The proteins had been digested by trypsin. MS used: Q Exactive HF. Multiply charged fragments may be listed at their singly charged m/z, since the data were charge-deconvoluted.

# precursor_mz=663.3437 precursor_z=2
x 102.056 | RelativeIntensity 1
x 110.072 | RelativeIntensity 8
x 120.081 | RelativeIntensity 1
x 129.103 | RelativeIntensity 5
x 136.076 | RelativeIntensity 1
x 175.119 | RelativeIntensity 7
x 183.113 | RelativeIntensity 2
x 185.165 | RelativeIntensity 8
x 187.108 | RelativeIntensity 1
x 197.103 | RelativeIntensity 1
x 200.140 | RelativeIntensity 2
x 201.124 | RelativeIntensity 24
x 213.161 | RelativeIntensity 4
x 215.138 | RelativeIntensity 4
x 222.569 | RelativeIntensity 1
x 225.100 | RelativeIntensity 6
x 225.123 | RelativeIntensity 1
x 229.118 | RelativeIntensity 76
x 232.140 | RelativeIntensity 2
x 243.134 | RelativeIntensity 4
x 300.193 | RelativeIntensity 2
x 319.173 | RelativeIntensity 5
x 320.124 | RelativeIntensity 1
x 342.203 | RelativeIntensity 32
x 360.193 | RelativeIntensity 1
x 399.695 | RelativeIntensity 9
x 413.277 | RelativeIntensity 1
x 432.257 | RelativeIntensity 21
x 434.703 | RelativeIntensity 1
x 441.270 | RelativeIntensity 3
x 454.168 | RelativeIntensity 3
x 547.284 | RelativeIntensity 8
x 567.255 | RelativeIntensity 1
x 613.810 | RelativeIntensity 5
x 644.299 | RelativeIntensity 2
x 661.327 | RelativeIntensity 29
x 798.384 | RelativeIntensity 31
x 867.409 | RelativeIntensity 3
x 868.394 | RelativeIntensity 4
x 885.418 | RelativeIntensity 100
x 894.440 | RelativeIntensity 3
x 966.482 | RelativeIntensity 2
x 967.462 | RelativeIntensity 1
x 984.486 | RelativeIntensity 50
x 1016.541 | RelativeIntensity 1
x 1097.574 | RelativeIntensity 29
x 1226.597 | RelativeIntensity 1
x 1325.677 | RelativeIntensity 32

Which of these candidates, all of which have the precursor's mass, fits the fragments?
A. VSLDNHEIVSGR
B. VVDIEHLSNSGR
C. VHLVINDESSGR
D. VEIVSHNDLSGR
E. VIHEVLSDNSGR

(D)
b and y ions matched in the spectrum: 7 for A, 5 for B, 5 for C, 16 for D and 6 for E.

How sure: 99%
Labelled peaks: imm E (102.06), imm H (110.07), y1 (175.12), internal IV-CO (185.17), internal VS (187.11), internal SH-CO (197.10), a2 (201.12), internal IV (213.16), internal EI-CO (215.14), internal SH (225.10), internal EI-H2O (225.12), b2 (229.12), y2 (232.14), internal EI (243.13), internal IVS (300.19), y3 (319.17), b3 (342.20), y7++ (399.70), a4 (413.28), y4 (432.26), y8-NH3++ (434.70), b4 (441.27), internal SHND (454.17), y5 (547.28), y11++ (613.81), y6-NH3 (644.30), y6 (661.33), y7 (798.38), y8-H2O (867.41), y8-NH3 (868.39), y8 (885.42), b8 (894.44), y9-H2O (966.48), y9-NH3 (967.46), y9 (984.49), y10 (1097.57), prec (1325.68)